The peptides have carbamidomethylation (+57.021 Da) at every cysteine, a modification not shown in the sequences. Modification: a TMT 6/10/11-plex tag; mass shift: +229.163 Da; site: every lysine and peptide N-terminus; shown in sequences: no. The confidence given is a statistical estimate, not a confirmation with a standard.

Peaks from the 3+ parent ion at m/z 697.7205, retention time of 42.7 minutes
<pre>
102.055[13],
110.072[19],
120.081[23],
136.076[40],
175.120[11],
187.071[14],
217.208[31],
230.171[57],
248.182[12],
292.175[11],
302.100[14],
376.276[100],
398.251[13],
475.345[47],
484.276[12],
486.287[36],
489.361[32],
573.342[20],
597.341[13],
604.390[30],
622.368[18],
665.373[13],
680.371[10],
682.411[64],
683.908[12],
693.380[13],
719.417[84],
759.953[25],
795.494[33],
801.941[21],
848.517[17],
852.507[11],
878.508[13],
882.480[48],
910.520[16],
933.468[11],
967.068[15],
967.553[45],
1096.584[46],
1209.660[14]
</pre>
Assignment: GQAPVIDGELYN[Deamidated]EVK
Certainty: 99%
Could also be: none found
PTMs: deamidation on N12
Molecular formula: C88[13C]8H153N19[15N]2O30
Explained intensity: 61%
Bonds covered: 10 of 14
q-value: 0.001
Protein's organism: Rattus norvegicus
Order not fixed by the main ion series: G1-A3, P4-V5, G8-E9
Peak annotations:
  102.055 Imm-E
  136.076 Imm-Y
  187.071 int. GE
  230.171 whole tag
  302.100 int. DGE
  376.276 y1
  475.345 y2
  486.287 b3
  604.390 y3
  682.411 b5
  719.417 y4
  795.494 b6
  882.480 y5
  910.520 b7
  1096.584 b9
  1209.660 b10

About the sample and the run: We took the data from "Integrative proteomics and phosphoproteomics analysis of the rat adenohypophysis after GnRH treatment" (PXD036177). The sample comes from Rattus norvegicus. Sample conditions: material: adenohypophysis; multiplexed conditions: negative control and GnRH (gonadorelin) treated. Enzymatic digestion was performed using trypsin. Which instrument and fragmentation? Q Exactive HF and HCD.